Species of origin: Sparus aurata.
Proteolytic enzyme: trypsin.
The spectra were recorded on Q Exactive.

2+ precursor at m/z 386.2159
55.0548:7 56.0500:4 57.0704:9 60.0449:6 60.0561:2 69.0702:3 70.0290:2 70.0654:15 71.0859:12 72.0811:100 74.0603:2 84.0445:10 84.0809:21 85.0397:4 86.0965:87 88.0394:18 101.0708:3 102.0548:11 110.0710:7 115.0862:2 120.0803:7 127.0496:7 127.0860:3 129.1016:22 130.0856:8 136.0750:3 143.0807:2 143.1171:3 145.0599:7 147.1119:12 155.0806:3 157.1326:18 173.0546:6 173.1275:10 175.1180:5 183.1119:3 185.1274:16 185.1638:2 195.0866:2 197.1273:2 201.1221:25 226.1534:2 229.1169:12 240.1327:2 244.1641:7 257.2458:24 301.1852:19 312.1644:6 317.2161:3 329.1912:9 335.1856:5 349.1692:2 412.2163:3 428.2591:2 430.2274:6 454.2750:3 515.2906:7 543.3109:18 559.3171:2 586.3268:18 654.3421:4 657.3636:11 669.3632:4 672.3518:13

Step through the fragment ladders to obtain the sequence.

Since the precursor at m/z 386.2159 has charge 2+, its neutral mass is 770.417 Da.

Reading the y ions from the C-terminus, with water plus a proton (19.018) as the start:
y1 147.1119: +128.0941 = K
y2 244.1641: +97.0522 = P
y3 301.1852: +57.0211 = G
y4 430.2274: +129.0422 = E
y5 543.3109: +113.0835 = L/I
y6 672.3518: +129.0409 = E
MH+ exceeds the last y ion by 99.07, corresponding to V

The matching sequence is VEIEGPK, which has a calculated mass of 770.417 Da. Caveat: nothing in these steps tells L from I.

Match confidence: 99%
Peak labels:
immonium P: 70.0654
immonium V: 72.0811
immonium E-H2O: 84.0445
immonium K-NH3: 84.0809
immonium L/I: 86.0965
immonium E: 102.0548
GP-CO internal: 127.0860
y1-H2O: 129.1016
y1-NH3: 130.0856
y1: 147.1119
GP internal: 155.0806
a2: 201.1221
y2-H2O: 226.1534
b2: 229.1169
y2: 244.1641
y3: 301.1852
y4-H2O: 412.2163
y4: 430.2274
y5: 543.3109
y6-H2O: 654.3421
y6: 672.3518
Another precursor seems to contribute: IAASVPGR [z=2] - y1 175.1180, b2 185.1274, y3 329.1912, y4 428.2591, y5 515.2906, y6 586.3268, y7 657.3636